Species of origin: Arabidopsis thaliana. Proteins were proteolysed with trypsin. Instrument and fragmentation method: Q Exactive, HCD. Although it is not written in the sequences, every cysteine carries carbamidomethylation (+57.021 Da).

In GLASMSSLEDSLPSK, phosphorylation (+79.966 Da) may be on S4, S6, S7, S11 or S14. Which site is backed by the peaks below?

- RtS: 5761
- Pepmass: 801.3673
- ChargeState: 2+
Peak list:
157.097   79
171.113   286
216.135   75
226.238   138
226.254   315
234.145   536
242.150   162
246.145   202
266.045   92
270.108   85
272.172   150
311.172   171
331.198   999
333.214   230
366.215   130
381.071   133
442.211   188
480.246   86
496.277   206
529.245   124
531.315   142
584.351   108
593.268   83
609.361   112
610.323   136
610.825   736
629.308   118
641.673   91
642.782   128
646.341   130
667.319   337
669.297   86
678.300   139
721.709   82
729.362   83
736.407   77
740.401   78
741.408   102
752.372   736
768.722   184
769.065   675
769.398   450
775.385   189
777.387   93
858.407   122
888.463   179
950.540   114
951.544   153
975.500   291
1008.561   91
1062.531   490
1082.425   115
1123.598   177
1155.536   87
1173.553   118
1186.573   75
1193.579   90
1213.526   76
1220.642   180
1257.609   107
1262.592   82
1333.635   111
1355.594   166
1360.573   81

The site is S4: GLAS[Phospho]MSSLEDSLPSK. What is seen for y10+ at 1062.531 and y11+ at 1193.579 fits S4 and does not fit S6. S4, not S7, is consistent with y9+ at 975.500, y10+ at 1062.531 and y11+ at 1193.579. Agreement with y7+ at 775.385, y9+ at 975.500 and y10+ at 1062.531 is found for S4 but not for S11.

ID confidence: 90%
Annotated peaks: 171.11 (b2+); 216.14 (y2-H2O+); 234.15 (y2+); 242.15 (b3+); 311.17 (b4-H3PO4+); 331.20 (y3+); 442.21 (b5-H3PO4+); 529.25 (b6-H3PO4+); 531.32 (y5+); 646.34 (y6+); 667.32 (y13-H3PO4++); 729.36 (b8-H3PO4+); 752.37 (precursor-H3PO4++); 775.39 (y7+); 858.41 (b9-H3PO4+); 888.46 (y8+); 975.50 (y9+); 1062.53 (y10+); 1173.55 (b12-H3PO4+); 1193.58 (y11+); 1262.59 (y12-H3PO4+); 1333.64 (y13-H3PO4+); 1360.57 (y12+)